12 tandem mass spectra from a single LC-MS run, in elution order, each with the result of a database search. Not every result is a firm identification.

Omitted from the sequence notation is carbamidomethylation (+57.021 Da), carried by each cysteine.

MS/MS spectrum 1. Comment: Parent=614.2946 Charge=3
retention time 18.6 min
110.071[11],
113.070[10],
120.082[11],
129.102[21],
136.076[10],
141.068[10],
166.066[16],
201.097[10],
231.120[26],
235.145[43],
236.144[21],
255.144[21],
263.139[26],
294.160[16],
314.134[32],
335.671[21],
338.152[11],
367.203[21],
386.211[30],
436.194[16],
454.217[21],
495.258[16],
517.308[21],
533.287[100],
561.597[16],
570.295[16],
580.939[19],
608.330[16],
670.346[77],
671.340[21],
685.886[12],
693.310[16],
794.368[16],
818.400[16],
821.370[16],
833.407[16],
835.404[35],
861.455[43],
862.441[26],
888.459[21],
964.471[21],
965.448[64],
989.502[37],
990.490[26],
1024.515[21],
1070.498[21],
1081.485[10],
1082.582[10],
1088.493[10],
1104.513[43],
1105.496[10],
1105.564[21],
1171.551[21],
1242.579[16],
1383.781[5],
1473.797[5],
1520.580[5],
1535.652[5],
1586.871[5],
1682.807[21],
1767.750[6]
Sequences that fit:
* TGPTDKHDTAFHFNPR: 0.90
Stretches of unproven order: T1-G2, P3-H7, A10-F11, N14-R16
Marked peaks:
110.071	H immonium
120.082	F immonium
141.068	b2-H2O
255.144	y2-NH3
314.134	internal-PTD
335.671	y5++
386.211	y3
495.258	y8++
533.287	y4
670.346	y5
833.407	y14-NH3++
888.459	y7
989.502	y8
1104.513	y9
1171.551	b11
1682.807	y14

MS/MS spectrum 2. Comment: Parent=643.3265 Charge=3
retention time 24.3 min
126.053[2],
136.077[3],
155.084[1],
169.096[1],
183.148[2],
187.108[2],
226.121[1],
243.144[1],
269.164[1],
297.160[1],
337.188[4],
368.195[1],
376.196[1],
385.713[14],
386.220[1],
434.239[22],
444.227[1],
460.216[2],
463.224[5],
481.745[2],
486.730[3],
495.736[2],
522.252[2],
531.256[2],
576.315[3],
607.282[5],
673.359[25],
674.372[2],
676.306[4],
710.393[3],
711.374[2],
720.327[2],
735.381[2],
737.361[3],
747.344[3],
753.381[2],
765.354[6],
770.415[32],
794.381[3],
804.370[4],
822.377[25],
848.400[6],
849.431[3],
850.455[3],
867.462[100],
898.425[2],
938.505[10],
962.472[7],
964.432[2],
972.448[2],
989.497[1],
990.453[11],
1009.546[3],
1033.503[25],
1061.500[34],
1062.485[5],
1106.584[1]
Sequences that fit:
* GRETYSAGPAAPPPISGGSR: 0.99
Stretches of unproven order: G1-T4, S6-A7, G17-R20
Marked peaks:
136.077	Y immonium
169.096	internal-PA
337.188	y7++
376.196	y4
385.713	y8++
434.239	y9++
444.227	b4
460.216	b9++
463.224	y5
486.730	b10-H2O++
495.736	b10++
522.252	b11-H2O++
531.256	b11++
576.315	y6
607.282	b5
673.359	y7
676.306	b6-H2O
737.361	a7
747.344	b7-H2O
753.381	y8-NH3
765.354	b7
770.415	y8
794.381	a8
804.370	b8-H2O
822.377	b8
850.455	y9-NH3
867.462	y9
938.505	y10
962.472	a10
972.448	b10-H2O
990.453	b10
1009.546	y11
1033.503	a11
1061.500	b11
1106.584	y12

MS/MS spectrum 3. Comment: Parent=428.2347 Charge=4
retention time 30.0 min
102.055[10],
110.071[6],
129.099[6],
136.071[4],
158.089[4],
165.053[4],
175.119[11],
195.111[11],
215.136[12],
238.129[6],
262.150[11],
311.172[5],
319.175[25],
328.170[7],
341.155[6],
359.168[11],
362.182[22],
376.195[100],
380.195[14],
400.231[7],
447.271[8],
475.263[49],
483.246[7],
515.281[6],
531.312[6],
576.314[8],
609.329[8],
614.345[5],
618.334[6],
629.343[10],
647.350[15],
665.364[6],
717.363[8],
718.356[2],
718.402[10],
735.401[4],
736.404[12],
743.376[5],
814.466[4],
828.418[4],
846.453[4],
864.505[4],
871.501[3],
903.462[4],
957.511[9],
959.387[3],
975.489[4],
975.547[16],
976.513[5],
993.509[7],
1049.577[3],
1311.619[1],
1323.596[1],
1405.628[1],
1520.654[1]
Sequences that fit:
* ELHITAAKEIEVGGSR: 0.99
Stretches of unproven order: E1-H3, T5-A6, E9-E11
Marked peaks:
102.055	a1
110.071	H immonium
158.089	y1-NH3
175.119	y1
215.136	a2
262.150	y2
319.175	y3
359.168	y4-NH3
362.182	b3-H2O
376.195	y4
380.195	b3
475.263	y5
576.314	b5-H2O
609.329	y12++
618.334	b11++
647.350	b6-H2O
665.364	b6
718.402	b7-H2O
736.404	b7
828.418	y8-H2O
864.505	b8
957.511	y9-NH3
976.513	b9-NH3

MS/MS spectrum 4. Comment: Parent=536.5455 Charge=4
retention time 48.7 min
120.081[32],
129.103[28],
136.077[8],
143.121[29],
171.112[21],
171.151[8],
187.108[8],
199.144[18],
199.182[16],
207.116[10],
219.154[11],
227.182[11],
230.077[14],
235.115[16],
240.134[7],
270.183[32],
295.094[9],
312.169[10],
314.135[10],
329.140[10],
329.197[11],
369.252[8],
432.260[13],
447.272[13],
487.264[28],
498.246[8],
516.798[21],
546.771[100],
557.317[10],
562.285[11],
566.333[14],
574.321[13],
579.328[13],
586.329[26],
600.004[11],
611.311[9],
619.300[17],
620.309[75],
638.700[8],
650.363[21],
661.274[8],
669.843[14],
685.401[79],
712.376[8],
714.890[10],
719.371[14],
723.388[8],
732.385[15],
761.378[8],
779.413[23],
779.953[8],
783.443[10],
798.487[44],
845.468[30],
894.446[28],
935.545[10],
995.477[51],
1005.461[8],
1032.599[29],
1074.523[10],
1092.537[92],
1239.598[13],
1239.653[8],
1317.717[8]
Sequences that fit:
* NDVQKLQADVPHIVVGTPGR: 0.99
Stretches of unproven order: N1-D2, Q4-K5, A8-D9, G16-T17, P18-R20
Marked peaks:
230.077	b2
312.169	y3-NH3
329.140	b3
329.197	y3
447.272	internal-VPHI
487.264	y5
498.246	b9-NH3++
516.798	y10++
566.333	y11++
586.329	y6
638.700	y18+++
650.363	y13-H2O++
685.401	y7
714.890	y14-NH3++
723.388	y14++
779.413	b14++
779.953	y15++
798.487	y8
935.545	y9
995.477	b9-NH3
1032.599	y10
1317.717	y13

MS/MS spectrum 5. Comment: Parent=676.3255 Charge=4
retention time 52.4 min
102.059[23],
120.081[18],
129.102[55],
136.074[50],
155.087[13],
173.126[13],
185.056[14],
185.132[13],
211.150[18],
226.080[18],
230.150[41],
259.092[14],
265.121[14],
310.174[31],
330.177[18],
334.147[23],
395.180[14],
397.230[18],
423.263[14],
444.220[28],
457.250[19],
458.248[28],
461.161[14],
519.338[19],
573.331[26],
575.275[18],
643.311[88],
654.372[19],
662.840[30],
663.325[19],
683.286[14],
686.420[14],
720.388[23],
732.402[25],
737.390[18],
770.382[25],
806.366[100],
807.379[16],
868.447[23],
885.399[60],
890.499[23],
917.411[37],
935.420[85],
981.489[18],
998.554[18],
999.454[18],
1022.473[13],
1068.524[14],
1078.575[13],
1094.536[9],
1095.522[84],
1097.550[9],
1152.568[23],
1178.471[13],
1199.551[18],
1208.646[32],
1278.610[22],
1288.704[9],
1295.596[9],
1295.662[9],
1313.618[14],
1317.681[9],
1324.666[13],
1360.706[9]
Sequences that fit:
* TKPIWTRNPDDISNEEYGEFYK: 0.90
Stretches of unproven order: T1-K2, P3-D11, I12-E15, G18-E19
Marked peaks:
120.081	F immonium
129.102	y1-H2O
136.074	Y immonium
230.150	b2
310.174	y2
395.180	y6-NH3++
423.263	b4-NH3
457.250	y3
643.311	y5
654.372	internal-PIWTR
662.840	b11++
806.366	y6
917.411	y7-H2O
935.420	y7
1278.610	b21++
1324.666	b11

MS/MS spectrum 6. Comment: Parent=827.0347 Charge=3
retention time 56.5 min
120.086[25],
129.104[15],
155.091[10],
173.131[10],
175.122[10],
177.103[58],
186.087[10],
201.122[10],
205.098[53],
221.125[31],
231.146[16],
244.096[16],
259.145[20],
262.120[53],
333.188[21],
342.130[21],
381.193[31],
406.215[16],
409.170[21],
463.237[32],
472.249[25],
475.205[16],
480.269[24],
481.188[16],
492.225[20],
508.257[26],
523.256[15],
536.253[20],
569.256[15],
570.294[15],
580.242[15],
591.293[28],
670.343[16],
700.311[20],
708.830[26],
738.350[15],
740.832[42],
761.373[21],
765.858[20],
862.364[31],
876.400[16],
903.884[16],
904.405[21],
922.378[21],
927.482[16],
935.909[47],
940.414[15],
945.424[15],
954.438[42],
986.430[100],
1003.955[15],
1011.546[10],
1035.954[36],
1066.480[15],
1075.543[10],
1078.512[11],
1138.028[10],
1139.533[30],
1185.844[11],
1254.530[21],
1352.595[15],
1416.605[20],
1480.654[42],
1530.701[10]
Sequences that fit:
* GFGFVTFENPEDAKDAM(+15.99)AAM(+15.99)NGK: 0.90
Stretches of unproven order: G1-F2, E8-N9, P10-E11, A13-A18, A19-K23
Marked peaks:
129.104	y1-H2O
173.131	internal-VT-CO
177.103	a2
201.122	internal-VT
205.098	b2
244.096	internal-EN
262.120	b3
342.130	internal-PED
508.257	b5
536.253	y5
591.293	b6-H2O
708.830	y14-CH4SO++
738.350	b7-H2O
740.832	y14++
761.373	b14-H2O++
862.364	y16++
922.378	y9-H2O
935.909	y17++
986.430	y18++
1035.954	y19++
1078.512	b10-H2O
1138.028	y21++
1139.533	y11
1254.530	y12
1480.654	y14
1530.701	y15-CH4SO

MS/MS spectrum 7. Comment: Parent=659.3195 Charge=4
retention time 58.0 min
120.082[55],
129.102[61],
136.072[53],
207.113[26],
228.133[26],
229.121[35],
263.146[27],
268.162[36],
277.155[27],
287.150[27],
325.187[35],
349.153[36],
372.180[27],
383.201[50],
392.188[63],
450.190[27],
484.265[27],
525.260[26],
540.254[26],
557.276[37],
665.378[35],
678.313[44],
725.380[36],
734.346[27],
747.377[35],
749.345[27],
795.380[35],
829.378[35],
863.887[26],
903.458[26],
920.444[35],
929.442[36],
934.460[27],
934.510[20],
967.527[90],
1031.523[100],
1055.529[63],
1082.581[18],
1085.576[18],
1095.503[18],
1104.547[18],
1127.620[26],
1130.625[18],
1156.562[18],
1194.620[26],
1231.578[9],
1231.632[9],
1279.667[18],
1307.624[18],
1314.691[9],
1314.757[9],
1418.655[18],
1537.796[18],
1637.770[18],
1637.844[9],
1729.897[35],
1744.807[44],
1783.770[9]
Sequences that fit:
* DLYANTVLSGGTTM(+15.99)YPGIADRM(+15.99)QK: 0.90
Stretches of unproven order: D1-L2, A4-T6, G10-Y15, G17-K24
Marked peaks:
129.102	y1-H2O
229.121	b2
349.153	internal-YAN
392.188	b3
678.313	b6
829.378	y15++
863.887	y16-H2O++
920.444	y17-H2O++
929.442	y17++
934.460	y8
967.527	y9-CH4SO
1031.523	y9
1744.807	y16

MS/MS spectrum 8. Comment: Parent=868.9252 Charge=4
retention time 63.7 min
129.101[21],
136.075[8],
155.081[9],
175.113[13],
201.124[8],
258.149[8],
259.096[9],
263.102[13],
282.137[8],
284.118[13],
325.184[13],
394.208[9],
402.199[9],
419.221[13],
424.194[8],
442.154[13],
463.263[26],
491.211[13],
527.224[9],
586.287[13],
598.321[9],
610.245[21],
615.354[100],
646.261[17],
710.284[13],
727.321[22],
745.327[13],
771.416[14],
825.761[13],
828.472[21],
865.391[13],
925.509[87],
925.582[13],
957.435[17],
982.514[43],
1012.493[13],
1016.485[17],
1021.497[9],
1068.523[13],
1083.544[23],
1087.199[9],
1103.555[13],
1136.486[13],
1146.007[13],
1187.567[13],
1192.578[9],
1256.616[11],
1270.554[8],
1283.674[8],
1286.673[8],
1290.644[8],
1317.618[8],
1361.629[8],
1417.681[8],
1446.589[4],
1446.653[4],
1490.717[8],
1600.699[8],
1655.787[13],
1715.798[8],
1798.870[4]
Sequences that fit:
* SVGDGETVEFDVVEGEKGAEAANVTGPGGVPVQGSK: 0.90
Stretches of unproven order: S1-T7, E9-D11, V12-N23, V24-T25, G29-V30, P31-V32, Q33-K36
Marked peaks:
129.101	y1-H2O
155.081	internal-GP
201.124	internal-TV
263.102	internal-FD
325.184	internal-PVQ
402.199	y4-NH3
419.221	y4
463.263	y10++
491.211	internal-VEFD
598.321	y6-NH3
615.354	y6
646.261	b7
727.321	b8-H2O
745.327	b8
771.416	y8
828.472	y9
925.509	y10
982.514	y11
1136.486	b11
1146.007	b23++

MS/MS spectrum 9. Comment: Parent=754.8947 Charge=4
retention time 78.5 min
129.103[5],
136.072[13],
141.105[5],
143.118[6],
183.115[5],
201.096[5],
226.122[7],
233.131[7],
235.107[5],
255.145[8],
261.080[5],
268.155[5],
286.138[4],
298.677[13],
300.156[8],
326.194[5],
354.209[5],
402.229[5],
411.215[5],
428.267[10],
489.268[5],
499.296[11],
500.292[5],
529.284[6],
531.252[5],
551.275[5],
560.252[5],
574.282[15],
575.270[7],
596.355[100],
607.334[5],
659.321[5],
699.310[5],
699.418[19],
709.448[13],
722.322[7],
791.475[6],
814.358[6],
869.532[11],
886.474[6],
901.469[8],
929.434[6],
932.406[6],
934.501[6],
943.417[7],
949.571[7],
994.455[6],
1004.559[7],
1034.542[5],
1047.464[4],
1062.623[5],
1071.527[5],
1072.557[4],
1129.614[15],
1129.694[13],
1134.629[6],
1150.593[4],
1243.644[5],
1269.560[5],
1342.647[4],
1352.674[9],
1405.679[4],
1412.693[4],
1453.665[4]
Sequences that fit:
* ATVTGYM(+15.99)GADQLGAALKGCEVVVIPAGVPR: 0.60
Marked peaks:
226.122	internal-PAG
255.145	y2-NH3
298.677	y6++
354.209	y3-NH3
428.267	y4
499.296	y5
596.355	y6
709.448	y7
722.322	b7-H2O
791.475	y8-NH3

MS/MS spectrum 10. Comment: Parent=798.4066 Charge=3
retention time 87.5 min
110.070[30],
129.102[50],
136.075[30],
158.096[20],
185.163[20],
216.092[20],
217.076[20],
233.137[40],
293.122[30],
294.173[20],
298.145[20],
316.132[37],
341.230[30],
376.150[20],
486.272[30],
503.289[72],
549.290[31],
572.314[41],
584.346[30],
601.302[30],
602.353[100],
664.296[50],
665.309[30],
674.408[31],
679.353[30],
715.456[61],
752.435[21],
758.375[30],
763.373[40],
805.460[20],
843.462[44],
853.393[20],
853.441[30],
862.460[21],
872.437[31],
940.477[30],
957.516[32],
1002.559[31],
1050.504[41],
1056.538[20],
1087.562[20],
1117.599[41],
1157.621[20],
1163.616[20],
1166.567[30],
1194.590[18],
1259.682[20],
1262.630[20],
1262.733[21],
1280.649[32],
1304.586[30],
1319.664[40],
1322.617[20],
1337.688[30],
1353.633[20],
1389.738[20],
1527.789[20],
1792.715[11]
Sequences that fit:
* M(+15.99)LPTIIADNAGYDSAELVSQLR: 0.90
Stretches of unproven order: M1-P3, T4-I5, I6-A10, S14-E16, S19-R22
Marked peaks:
136.075	Y immonium
486.272	y4-NH3
503.289	y4
572.314	b5
584.346	y5-H2O
602.353	y5
679.353	y19+++
715.456	y6
853.441	b8-H2O
1002.559	y9
1056.538	b10
1117.599	y10
1262.630	y11-H2O
1280.649	y11
1319.664	y12-H2O
1337.688	y12

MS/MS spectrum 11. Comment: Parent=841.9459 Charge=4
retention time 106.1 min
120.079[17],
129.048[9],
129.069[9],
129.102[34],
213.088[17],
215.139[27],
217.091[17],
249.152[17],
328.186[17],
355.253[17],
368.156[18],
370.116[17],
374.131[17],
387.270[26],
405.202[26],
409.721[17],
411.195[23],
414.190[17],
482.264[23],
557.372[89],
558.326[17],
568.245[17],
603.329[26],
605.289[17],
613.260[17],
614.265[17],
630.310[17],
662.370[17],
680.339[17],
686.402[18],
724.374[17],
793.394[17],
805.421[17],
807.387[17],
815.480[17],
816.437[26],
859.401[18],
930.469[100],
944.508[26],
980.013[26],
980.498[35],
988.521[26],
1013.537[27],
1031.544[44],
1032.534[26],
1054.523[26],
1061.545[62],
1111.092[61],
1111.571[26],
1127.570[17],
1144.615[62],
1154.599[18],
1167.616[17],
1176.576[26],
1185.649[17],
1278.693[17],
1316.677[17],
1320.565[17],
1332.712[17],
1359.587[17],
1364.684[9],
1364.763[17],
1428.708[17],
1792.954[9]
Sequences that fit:
* SFFLRPGERLENGIQDVYVLSEEEGLVLR: 0.90
Stretches of unproven order: S1-G7, E8-E11, N12-D16, G25-L26, V27-R29
Marked peaks:
120.079	F immonium
387.270	y3
557.372	y5
805.421	b7
930.469	b16++
944.508	y8
980.013	b17++
1013.537	y9-H2O
1031.544	y9
1061.545	b18++
1111.092	b19++
1144.615	y10
1167.616	b20++
1185.649	b10-H2O
1332.712	b11

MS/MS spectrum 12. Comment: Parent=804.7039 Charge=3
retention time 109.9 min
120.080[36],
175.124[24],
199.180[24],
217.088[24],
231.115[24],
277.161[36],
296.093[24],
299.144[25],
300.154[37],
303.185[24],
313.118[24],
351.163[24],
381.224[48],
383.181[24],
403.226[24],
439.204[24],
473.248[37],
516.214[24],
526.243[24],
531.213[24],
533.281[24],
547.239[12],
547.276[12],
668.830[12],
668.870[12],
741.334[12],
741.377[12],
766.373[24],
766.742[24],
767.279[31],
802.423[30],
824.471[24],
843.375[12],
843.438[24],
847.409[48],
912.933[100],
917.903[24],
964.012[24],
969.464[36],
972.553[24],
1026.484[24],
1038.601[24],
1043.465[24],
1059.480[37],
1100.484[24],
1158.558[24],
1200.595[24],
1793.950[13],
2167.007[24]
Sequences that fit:
* GSTDNLMDDIERAIDDGVNSFK: 0.90
Stretches of unproven order: G1-T3, D8-D15, D16-K22
Marked peaks:
120.080	F immonium
300.154	internal-AID
766.373	y7
847.409	y15++
912.933	y16++
969.464	y17++
1026.484	y18++
2167.007	y19

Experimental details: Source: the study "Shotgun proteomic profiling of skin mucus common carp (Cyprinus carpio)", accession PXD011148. Species: Cyprinus carpio. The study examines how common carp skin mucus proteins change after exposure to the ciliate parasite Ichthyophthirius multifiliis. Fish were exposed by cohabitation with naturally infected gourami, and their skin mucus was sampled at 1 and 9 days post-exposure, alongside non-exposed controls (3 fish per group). The sample: material: skin mucus; treatment: Ichthyophthirius multifiliis exposure by cohabitation; time: 9 days post-exposure; group: exposed 9 days. Enzyme: trypsin. Instrument = TripleTOF 5600.